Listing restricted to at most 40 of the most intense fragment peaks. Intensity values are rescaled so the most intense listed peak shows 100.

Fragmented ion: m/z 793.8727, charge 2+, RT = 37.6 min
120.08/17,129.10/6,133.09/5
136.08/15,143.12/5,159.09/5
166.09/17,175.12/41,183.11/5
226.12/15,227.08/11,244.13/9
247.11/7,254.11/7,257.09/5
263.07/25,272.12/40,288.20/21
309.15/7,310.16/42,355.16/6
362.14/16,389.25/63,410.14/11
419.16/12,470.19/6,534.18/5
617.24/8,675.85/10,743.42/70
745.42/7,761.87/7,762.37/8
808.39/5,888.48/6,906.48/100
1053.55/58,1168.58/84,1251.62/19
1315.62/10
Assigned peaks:
imm. F: 120.08
imm. Y: 136.08
y1: 175.12
a3: 244.13
internal VM[+15.9949]: 247.11
b3-H2O: 254.11
internal M[+15.9949]D: 263.07
b3: 272.12
y2: 288.20
b4-CH4SO: 355.16
internal DVM[+15.9949]: 362.14
y3: 389.25
internal M[+15.9949]DF: 410.14
b4: 419.16
b5-CH4SO: 470.19
y4: 743.42
precursor-CH4SO^2: 761.87
precursor-CH4SO^2 iso1: 762.37
y5-H2O: 888.48
y5: 906.48
y6: 1053.55
y7: 1168.58
y8-CH4SO: 1251.62
y8: 1315.62
Peptide call: GDVM[+15.9949]DFYK[+226.0776]TLR (prob. 0.90)
PTMs: oxidation on M4 and biotinylation on K8
Formula: C70H107N17O21S2
Theoretical neutral mass: 1585.7269 Da
Source protein: Glucocorticoid receptor (NR3C1, P04150)
Residues: 24-34
Species: Homo sapiens
Residues whose order the peaks leave open: G1-V3

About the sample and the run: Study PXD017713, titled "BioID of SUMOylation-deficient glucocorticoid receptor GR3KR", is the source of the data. Sample organism: Homo sapiens. Digestion of the proteins employed trypsin. Instrument: LTQ Orbitrap Elite, HCD.